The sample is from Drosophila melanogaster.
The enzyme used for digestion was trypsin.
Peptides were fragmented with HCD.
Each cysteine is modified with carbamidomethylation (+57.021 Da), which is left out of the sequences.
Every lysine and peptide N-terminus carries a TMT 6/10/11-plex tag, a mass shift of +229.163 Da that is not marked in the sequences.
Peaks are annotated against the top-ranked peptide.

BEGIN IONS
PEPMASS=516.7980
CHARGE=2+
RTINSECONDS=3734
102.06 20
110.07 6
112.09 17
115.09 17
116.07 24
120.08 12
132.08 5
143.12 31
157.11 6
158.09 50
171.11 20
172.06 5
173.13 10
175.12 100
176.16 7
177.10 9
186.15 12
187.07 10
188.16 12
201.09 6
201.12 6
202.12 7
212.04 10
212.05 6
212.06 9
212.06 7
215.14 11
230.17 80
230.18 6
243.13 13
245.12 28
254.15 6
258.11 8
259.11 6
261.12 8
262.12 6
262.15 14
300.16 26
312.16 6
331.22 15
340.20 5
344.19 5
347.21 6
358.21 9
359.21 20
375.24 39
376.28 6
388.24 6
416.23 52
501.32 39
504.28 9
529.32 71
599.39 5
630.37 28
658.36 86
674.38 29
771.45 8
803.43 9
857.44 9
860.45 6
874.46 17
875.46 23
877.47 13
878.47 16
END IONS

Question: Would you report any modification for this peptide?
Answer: No modification to report.

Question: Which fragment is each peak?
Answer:
102.06 immonium E
112.09 immonium R-NH3
143.12 int GI-CO
157.11 y1-H2O
158.09 y1-NH3
171.11 int GI
173.13 int LS-CO
175.12 y1
201.12 int LS
215.14 int IE-CO
230.17 cleaved tag
243.13 int IE
245.12 y2-NH3
262.15 y2
300.16 int GIE
331.22 a1
358.21 y3-NH3
359.21 b1
375.24 y3
388.24 a2
416.23 b2
501.32 a3
504.28 y4
529.32 b3
630.37 a4
658.36 b4
674.38 y6
771.45 b5

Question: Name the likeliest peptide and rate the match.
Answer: EGIELSR (confidence 99%)

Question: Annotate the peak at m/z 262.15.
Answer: The ion y2 gives the peak at m/z 262.15; it corresponds to the last 2 residues (SR), charge 1+.

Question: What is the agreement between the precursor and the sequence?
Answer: The calculated m/z is 516.7980, so the error is 0.0 ppm.